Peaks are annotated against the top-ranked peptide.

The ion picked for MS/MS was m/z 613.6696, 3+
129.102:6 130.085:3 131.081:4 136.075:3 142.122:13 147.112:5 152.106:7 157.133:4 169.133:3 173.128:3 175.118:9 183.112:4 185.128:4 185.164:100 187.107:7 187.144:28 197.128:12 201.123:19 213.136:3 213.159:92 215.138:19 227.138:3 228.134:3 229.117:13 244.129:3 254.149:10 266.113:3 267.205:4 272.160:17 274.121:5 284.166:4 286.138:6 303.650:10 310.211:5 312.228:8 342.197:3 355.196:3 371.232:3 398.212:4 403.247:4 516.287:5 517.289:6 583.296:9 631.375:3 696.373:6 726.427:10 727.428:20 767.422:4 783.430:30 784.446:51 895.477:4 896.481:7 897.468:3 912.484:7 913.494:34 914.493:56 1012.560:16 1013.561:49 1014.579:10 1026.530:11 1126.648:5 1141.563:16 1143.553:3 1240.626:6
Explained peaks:
y1-H2O 129.102
y1-NH3 130.085
y1 147.112
a2 187.144
b2-H2O 197.128
b2 215.138
b3-H2O 310.211
y4 398.212
y6 583.296
y7 696.373
y10 1026.530
y11 1141.563
y12 1240.626
Matches:
1. LTLSALVDGK[Carboxymethyl]SINAGGHK: low
Measured neutral mass: 1837.987 Da

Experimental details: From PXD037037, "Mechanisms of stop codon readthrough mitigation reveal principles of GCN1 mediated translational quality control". Species listed for the study: Caenorhabditis elegans and Homo sapiens. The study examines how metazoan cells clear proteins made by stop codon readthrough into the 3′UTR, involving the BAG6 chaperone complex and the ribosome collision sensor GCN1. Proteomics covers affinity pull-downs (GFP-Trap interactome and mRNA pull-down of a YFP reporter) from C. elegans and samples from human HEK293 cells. The sample was digested using trypsin. Instrument = Q Exactive HF; fragmentation = HCD.